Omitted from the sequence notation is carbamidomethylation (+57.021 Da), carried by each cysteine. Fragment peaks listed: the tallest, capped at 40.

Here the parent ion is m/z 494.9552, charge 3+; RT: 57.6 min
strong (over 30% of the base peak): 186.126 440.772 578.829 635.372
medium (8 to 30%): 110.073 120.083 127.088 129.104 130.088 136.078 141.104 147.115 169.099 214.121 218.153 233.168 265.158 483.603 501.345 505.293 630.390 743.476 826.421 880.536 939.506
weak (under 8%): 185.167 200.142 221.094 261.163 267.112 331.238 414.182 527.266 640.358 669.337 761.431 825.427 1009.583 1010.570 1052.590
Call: NVIFEHLEGLIAK
Conf.: very strong
Other candidates: none in contention
Modified residues: none; Formula: C69H111N17O19; Precursor mass error: +13.2 ppm; Matched intensity: 75%; Backbone bonds with an ion: 10 of 12
Ion assignments: y1 = 147.12; y2 = 218.15; y3 = 331.24; y5 = 501.35; y6 = 630.39; y7 = 743.48; y8 = 880.54; y8^2 = 440.77; y9 = 1009.58; y9^2 = 505.29; y10^2 = 578.83; y11^2 = 635.37; b2 = 214.12; y1-H2O = 129.10; y1-NH3 = 130.09; y2-H2O = 200.14; a2 = 186.13; internal-IF-CO = 233.17; internal-IF = 261.16; internal-EH = 267.11; internal-FEH = 414.18; internal-IFEH = 527.27; imm H = 110.07; imm F = 120.08

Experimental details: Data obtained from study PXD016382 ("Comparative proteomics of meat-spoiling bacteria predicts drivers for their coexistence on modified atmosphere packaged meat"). The peptides come from proteins digested with trypsin. Mass spectrometer: Q Exactive HF-X. Fragmentation method: HCD.